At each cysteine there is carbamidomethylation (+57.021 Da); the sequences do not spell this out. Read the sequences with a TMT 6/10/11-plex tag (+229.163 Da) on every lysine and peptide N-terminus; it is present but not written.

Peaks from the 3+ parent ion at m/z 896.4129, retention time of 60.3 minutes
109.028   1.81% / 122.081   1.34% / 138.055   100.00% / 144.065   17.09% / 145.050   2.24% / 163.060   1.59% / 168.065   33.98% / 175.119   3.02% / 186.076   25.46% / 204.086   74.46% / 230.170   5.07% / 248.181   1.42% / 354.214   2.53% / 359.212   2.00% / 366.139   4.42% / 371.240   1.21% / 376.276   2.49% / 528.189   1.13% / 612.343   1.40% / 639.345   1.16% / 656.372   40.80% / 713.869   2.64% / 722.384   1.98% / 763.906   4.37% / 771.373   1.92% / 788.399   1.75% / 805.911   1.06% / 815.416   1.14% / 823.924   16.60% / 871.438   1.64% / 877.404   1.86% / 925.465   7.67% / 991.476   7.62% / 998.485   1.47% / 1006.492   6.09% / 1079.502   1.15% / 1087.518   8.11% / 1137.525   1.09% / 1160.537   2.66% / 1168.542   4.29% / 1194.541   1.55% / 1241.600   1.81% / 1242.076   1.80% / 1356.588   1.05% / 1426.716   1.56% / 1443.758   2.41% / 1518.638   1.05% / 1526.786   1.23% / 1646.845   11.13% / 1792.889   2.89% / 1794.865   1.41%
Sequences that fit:
  EN(+1241.45)ISDPTSPVR as its M+2 isotope [high, 90%]
Modifications: an N-glycan of composition HexNAc3Hex3Fuc1 on N2; Monoisotopic mass: 2684.2113 Da; Explained intensity: 89%; Backbone bonds with an ion: 4 of 10; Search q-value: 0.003; Precursor neutral mass: 2686.217 Da (M+2 peak); Residues the ladder does not order: N2-D5, P6-S8, P9-V10
What each peak is: [(138.055, "HexNAc fragment oxonium"), (204.086, "HexNAc oxonium"), (656.372, "y6"), (168.065, "HexNAc-2H2O oxonium"), (186.076, "HexNAc-H2O oxonium"), (144.065, "HexNAc fragment oxonium"), (823.924, "Y1²⁺"), (1646.845, "Y1"), (1087.518, "Y4²⁺"), (925.465, "Y2²⁺"), (1006.492, "Y3²⁺"), (230.170, "intact tag"), (366.139, "HexHexNAc oxonium"), (1168.542, "Y5²⁺"), (175.119, "y1"), (1792.889, "Y1+Fuc"), (354.214, "y3-NH3"), (1443.758, "Y0"), (359.212, "b1"), (722.384, "Y0²⁺"), (771.373, "b5-NH3"), (788.399, "b5"), (998.485, "Y2+Fuc²⁺"), (371.240, "y3"), (639.345, "y6-NH3"), (528.189, "Hex2HexNAc oxonium")]

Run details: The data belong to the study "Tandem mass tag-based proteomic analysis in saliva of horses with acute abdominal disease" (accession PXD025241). Derived from Equus caballus. Saliva collected by Salivette; acetone precipitation, DTT reduction, iodoacetamide alkylation, trypsin digestion, TMT 6-plex labelling with pooled internal standard; nano-LC (UltiMate 3000 RSLCnano) with Q Exactive Plus MS/MS. The proteins were cleaved with trypsin. Mass spectrometer: Q Exactive Plus.